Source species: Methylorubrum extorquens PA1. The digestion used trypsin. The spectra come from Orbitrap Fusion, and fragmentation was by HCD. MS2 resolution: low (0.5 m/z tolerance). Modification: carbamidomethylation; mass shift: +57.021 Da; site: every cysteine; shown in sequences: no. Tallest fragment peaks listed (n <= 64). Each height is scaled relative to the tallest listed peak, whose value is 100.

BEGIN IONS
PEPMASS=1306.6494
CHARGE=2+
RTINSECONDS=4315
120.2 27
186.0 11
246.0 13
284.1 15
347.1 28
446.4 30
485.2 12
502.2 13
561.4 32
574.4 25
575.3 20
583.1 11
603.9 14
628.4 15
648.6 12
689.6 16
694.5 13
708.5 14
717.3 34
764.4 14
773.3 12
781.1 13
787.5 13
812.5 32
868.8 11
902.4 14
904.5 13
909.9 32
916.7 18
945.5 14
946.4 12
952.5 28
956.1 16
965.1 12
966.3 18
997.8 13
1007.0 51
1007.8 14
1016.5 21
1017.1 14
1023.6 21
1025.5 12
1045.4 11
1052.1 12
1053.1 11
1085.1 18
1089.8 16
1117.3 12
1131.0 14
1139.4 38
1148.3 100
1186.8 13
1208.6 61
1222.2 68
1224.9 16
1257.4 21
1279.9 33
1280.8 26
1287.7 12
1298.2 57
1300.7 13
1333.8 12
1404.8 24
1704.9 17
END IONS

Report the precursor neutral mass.
First m/z − 1.00728, then × 2: 2611.284 Da.

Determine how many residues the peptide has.
Its length is 24 residues.

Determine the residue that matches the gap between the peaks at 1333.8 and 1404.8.
The two peaks differ by 71.0; this matches alanine (A), residue mass 71.0.

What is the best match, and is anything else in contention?
VAFPADYQAEQLAGKDAEFDVTVK
How sure: 99%

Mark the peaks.
1148.3 y21++, 1208.6 y11, 1279.9 y12, 561.4 y5, 446.4 y4, 347.1 y3, 120.2 F immonium, 1280.8 y12 isotope, 1404.8 b13, 1257.4 y23++, 1023.6 y9, 1704.9 b16, 945.5 b9-H2O, 708.5 y6, 764.4 b7, 1333.8 b12

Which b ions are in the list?
b7, b12, b13 and b16.